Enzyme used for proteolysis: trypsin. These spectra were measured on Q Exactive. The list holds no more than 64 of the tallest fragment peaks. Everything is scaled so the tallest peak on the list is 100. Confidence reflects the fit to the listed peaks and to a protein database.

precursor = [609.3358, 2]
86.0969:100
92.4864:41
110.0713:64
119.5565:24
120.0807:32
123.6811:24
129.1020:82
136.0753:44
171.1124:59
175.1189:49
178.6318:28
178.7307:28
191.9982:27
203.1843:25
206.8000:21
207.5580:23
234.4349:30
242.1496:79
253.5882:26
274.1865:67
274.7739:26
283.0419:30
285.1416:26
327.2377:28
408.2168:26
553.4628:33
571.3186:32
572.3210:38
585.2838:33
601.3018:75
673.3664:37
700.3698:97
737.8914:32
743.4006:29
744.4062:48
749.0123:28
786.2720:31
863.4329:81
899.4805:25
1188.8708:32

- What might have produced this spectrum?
  IGALYVNGPGTR [firm, 99%]

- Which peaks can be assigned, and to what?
  175.1189	y1
601.3018	y6
700.3698	y7
863.4329	y8
171.1124	b2
242.1496	b3
86.0969	Imm-L/I
136.0753	Imm-Y